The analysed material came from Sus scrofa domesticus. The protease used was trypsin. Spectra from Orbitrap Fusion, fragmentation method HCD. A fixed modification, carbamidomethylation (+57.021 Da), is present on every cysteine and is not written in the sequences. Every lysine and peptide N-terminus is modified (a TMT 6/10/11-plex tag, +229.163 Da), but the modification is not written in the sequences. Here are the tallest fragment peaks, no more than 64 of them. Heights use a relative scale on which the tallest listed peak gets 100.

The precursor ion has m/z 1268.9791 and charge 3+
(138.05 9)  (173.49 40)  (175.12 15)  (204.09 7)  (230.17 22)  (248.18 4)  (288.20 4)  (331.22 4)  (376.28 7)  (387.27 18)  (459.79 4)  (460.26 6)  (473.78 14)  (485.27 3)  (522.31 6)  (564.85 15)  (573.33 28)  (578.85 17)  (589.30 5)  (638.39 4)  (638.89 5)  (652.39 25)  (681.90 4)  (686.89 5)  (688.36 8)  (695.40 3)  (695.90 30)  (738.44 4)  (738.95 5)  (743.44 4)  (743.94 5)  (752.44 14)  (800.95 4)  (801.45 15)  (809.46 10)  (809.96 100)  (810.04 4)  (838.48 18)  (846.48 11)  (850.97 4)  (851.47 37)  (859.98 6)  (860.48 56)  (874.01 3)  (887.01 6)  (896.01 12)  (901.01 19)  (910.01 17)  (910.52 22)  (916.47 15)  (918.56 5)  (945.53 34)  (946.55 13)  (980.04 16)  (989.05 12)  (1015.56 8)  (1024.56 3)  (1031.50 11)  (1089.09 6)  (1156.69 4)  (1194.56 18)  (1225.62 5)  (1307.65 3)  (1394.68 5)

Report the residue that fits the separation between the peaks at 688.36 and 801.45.
Spacing 113.09 -> leucine or isoleucine (L/I), residue mass 113.08.

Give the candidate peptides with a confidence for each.
TEEKPIFSLDTVASAESM(ox)SIYDDIDADVLR (99%)

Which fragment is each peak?
  809.96 b_10++
  860.48 b_11++
  851.47 b_11-H2O++
  945.53 b_13++
  695.90 b_8++
  573.33 y_5+
  652.39 b_7++
  230.17 whole tag
  910.52 b_12++ 13C
  901.01 b_12-H2O++
  387.27 y_3+
  1194.56 y_10+
  910.01 b_12++
  578.85 b_6++
  980.04 b_14-H2O++
  801.45 y_7+
  916.47 y_8+
  175.12 y_1+
  473.78 b_4++
  752.44 b_9++
  946.55 b_4+
  989.05 b_14++
  1031.50 y_9+
  1015.56 b_15-H2O++
  688.36 y_6+
  522.31 b_5++
  1089.09 b_16++
  460.26 b_2+
  589.30 b_3+
  686.89 b_8-H2O++
  1394.68 y_12+
  743.94 b_9-H2O++ 13C
  918.56 a_4+
  743.44 b_9-H2O++
  288.20 y_2+
  800.95 b_10-H2O++
  1156.69 b_6+
  331.22 b_1+
  1307.65 y_11+
  1024.56 b_15++
  485.27 y_4-NH3+

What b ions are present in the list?
b1, b2, b3, b4, b5, b6, b7, b8, b9, b10, b11, b12, b13, b14, b15 and b16.

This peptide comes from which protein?
ATP synthase subunit gamma (ATP5C1, A0A0B8RW24), residues 198 to 227.